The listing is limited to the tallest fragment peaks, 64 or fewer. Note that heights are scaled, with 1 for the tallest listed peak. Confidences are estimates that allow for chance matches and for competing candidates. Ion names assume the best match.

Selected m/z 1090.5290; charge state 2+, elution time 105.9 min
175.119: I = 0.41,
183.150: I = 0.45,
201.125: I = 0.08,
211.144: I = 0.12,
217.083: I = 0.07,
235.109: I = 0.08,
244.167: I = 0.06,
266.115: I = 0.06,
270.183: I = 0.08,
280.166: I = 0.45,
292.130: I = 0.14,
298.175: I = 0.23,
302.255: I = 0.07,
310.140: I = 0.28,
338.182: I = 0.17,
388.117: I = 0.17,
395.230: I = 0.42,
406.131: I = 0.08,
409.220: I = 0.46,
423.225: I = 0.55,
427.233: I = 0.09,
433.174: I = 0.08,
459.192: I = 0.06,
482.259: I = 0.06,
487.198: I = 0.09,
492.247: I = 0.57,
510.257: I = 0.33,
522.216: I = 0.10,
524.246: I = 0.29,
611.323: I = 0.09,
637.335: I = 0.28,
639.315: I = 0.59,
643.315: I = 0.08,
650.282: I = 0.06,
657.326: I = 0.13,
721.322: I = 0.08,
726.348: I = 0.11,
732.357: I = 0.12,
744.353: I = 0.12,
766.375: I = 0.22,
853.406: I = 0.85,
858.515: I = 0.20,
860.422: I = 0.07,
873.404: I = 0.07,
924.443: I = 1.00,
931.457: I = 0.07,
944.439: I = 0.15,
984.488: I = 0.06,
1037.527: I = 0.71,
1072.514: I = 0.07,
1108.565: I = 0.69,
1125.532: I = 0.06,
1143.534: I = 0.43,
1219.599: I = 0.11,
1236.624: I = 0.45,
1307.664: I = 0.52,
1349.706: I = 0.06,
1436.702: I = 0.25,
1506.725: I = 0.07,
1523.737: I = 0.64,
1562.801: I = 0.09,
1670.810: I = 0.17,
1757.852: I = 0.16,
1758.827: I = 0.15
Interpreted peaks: {"175.119": "y1", "338.182": "y2", "409.220": "y3", "524.246": "y4", "637.335": "y5", "766.375": "y6", "853.406": "y7", "924.443": "y8", "1037.527": "y9", "1108.565": "y10", "1236.624": "y11", "1307.664": "y12", "1436.702": "y13", "1523.737": "y14", "1670.810": "y15", "1757.852": "y16", "984.488": "y18++", "310.140": "b3", "423.225": "b4", "510.257": "b5", "657.326": "b6", "744.353": "b7", "873.404": "b8", "944.439": "b9", "1143.534": "b11", "1219.599": "y11-NH3", "292.130": "b3-H2O", "492.247": "b5-H2O", "639.315": "b6-H2O", "726.348": "b7-H2O", "1125.532": "b11-H2O", "395.230": "a4", "482.259": "a5", "183.150": "int PI-CO", "201.125": "int IS", "211.144": "int PI", "217.083": "int SE", "235.109": "int SF", "280.166": "int PIS-H2O", "298.175": "int PIS"}
Putative peptide: [-17.0265]-QTPISFSEAQALASELDAYR (0.99)
Molecular formula: C96H146N24O34 | Precursor error: +0.1 ppm | Explained intensity: 86% | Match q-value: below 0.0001 | Taxon: Ectocarpus siliculosus | Precursor neutral mass: 2179.043 Da

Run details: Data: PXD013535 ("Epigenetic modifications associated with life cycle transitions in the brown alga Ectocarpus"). The material is from Ectocarpus siliculosus. Sample conditions: strain: Ec32; material: histones from isolated nuclei; extract: acid-extracted histones, SDS-PAGE gel band, protease digest. Proteins were cut into peptides with trypsin. Note that the data were acquired on Q Exactive HF-X with HCD fragmentation.